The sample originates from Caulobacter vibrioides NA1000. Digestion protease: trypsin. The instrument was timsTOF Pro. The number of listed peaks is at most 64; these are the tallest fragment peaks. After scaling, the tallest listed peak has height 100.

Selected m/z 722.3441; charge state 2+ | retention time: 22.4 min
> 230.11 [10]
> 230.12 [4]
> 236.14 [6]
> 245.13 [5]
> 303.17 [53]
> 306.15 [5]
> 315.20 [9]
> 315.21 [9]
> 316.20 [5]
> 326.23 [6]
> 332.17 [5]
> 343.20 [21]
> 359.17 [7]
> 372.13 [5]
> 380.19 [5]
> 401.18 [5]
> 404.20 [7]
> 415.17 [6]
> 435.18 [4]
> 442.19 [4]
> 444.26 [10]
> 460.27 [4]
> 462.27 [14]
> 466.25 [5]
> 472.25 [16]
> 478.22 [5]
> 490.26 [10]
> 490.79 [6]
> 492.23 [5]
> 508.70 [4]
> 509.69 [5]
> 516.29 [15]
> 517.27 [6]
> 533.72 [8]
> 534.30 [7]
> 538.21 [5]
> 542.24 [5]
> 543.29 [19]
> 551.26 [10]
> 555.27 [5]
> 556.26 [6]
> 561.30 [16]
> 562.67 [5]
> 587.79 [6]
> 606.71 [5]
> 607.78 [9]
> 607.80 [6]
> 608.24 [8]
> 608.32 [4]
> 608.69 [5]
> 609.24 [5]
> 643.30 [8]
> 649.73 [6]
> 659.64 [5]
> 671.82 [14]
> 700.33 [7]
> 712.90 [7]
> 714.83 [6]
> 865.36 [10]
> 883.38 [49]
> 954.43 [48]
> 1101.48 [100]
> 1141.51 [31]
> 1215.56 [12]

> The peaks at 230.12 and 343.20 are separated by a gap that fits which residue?
Taking the difference yields 113.08, in agreement with leucine or isoleucine (L/I), residue mass 113.08.

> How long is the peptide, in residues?
The peptide is 13 residues long.

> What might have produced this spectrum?
TGAIFAC(cam)PAHDQR (very strong)

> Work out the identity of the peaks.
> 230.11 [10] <none>
> 230.12 [4] <b3>
> 236.14 [6] <none>
> 245.13 [5] <none>
> 303.17 [53] <y2>
> 306.15 [5] <none>
> 315.20 [9] <a4>
> 315.21 [9] <none>
> 316.20 [5] <none>
> 326.23 [6] <none>
> 332.17 [5] <none>
> 343.20 [21] <b4>
> 359.17 [7] <none>
> 372.13 [5] <none>
> 380.19 [5] <none>
> 401.18 [5] <y3-NH3>
> 404.20 [7] <none>
> 415.17 [6] <none>
> 435.18 [4] <none>
> 442.19 [4] <y7++>
> 444.26 [10] <none>
> 460.27 [4] <none>
> 462.27 [14] <a5>
> 466.25 [5] <none>
> 472.25 [16] <b5-H2O>
> 478.22 [5] <none>
> 490.26 [10] <b5>
> 490.79 [6] <none>
> 492.23 [5] <none>
> 508.70 [4] <none>
> 509.69 [5] <none>
> 516.29 [15] <none>
> 517.27 [6] <none>
> 533.72 [8] <none>
> 534.30 [7] <none>
> 538.21 [5] <none>
> 542.24 [5] <y9-H2O++>
> 543.29 [19] <b6-H2O>
> 551.26 [10] <none>
> 555.27 [5] <y4>
> 556.26 [6] <none>
> 561.30 [16] <b6>
> 562.67 [5] <none>
> 587.79 [6] <none>
> 606.71 [5] <none>
> 607.78 [9] <y10++>
> 607.80 [6] <none>
> 608.24 [8] <none>
> 608.32 [4] <none>
> 608.69 [5] <none>
> 609.24 [5] <none>
> 643.30 [8] <y11++>
> 649.73 [6] <none>
> 659.64 [5] <none>
> 671.82 [14] <y12++>
> 700.33 [7] <none>
> 712.90 [7] <none>
> 714.83 [6] <none>
> 865.36 [10] <y7-H2O>
> 883.38 [49] <y7>
> 954.43 [48] <y8>
> 1101.48 [100] <y9>
> 1141.51 [31] <b11>
> 1215.56 [12] <none>

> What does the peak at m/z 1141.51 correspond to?
The peak at m/z 1141.51 is assigned to b11, which represents the first 11 residues (TGAIFACPAHD), charge 1+.

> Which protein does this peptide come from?
Leucine--tRNA ligase (leuS, B8GW27), residues 338 to 350.